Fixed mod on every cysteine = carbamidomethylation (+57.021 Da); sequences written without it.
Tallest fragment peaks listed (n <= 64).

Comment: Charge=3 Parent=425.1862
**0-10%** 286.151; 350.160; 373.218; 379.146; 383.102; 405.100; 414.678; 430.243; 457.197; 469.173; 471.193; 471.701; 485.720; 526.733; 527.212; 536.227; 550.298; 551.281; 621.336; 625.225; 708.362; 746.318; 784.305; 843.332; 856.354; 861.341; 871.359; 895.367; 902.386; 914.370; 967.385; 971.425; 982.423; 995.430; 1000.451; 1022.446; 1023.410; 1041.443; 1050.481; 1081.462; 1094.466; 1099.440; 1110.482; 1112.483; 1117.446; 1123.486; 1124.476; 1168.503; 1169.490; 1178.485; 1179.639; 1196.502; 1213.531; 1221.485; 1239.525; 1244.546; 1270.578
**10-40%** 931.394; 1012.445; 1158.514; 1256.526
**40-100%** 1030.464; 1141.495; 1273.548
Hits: unknown

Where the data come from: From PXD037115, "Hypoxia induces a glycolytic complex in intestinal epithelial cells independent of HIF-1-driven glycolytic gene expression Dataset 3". Species of origin: Homo sapiens. Recorded for this sample: strain: Caco-2; material: cells. Digested with trypsin. Spectrometer: Q Exactive. The peak lists were processed by MaxQuant, which moves fragments of known charge to their 1+ m/z.